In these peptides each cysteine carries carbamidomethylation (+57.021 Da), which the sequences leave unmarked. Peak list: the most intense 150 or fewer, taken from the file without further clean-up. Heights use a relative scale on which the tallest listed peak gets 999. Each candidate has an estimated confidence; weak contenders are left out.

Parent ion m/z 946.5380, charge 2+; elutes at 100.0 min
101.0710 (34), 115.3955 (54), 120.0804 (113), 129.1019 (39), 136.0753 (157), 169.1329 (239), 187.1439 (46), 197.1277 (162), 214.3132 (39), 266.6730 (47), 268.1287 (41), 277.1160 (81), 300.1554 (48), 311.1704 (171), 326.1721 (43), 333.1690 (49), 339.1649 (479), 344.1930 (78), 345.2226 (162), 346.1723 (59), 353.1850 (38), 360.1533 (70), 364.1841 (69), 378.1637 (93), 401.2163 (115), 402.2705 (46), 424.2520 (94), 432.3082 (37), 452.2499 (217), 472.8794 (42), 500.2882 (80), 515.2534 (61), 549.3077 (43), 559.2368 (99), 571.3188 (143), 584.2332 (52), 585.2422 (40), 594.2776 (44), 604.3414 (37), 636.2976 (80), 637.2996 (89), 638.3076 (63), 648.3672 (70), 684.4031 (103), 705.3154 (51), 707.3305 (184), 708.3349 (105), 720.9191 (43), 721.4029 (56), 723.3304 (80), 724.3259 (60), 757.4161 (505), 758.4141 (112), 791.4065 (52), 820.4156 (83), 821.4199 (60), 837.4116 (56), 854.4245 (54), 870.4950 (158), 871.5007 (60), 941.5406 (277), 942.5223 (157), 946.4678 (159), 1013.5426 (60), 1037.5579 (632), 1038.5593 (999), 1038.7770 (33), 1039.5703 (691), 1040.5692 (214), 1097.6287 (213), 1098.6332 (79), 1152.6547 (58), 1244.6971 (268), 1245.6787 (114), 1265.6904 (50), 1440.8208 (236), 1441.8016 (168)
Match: (pyro)-QVGALPVFGVAIPTVDGIR
Posterior probability: 99%
Molecular formula: C88H142N22O24; Calculated monoisotopic mass: 1891.0567 Da; Intensity explained: 37%; Measured neutral mass: 1891.061 Da
Annotated peaks:
y7 757.4161
b4 339.1649
y9 941.5406
y12 1244.6971
y14 1440.8208
b5 452.2499
y11 1097.6287
a4 311.1704
y3 345.2226
y8 870.4950
int PVFGVA 571.3188
int PVFG 401.2163
Imm-F 120.0804
y7 M+1 758.4141
a5 424.2520
int PVFGV 500.2882
y11 M+1 1098.6332
b7 648.3672
y8 M+1 871.5007
y14^2 720.9191
b6 549.3077
b3 268.1287
Imm-Q 101.0710

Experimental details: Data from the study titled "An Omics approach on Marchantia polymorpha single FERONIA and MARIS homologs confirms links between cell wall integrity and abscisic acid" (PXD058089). Biological source: Marchantia polymorpha. Recorded for this sample: run type: fraction series; material: thallus with rhizoids; pooled conditions: Tak-1, Tak-2, Mpfer-1, Mpmri-1; extract: strong cation exchange fractionation; fraction: SCX fraction 5. The proteins underwent trypsin digestion. Spectra from Q Exactive Plus, fragmentation method HCD.